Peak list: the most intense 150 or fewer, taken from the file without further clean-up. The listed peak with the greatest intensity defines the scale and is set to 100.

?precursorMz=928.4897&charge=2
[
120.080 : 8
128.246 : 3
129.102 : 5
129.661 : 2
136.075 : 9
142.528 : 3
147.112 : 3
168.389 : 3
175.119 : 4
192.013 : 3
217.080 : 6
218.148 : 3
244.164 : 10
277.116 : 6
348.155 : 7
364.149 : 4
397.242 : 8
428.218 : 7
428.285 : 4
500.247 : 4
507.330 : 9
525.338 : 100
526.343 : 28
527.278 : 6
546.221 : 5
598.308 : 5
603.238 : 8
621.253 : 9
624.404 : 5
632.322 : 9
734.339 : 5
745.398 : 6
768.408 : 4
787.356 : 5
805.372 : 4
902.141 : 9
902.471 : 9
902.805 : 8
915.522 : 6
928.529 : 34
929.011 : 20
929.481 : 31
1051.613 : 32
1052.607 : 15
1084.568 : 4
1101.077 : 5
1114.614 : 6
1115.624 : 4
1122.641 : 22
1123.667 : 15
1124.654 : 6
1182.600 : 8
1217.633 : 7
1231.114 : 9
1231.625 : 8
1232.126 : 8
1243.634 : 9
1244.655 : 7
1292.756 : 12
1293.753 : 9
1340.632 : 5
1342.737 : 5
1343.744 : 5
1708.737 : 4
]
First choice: IGTNQVEAQGIIGDIEAK (0.90)
Modified residues: none | Chemical formula: C79H134N22O29 | Share of listed intensity explained: 11% | Precursor neutral mass: 1854.965 Da | Order not shown by the fragments: I1-Q5, A8-Q9, G10-I11, G13-E16
Assignments: 129.102 -> y1-H2O, 147.112 -> y1, 218.148 -> y2, 244.164 -> a3, 632.322 -> y6, 745.398 -> y7, 915.522 -> y9, 1114.614 -> y11, 1115.624 -> y11 iso1, 1243.634 -> y12, 1342.737 -> y13, 1343.744 -> y13 iso1

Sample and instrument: The protein sample was treated with trypsin for digestion. Spectra were acquired by HCD fragmentation; the instrument was LTQ Orbitrap Elite.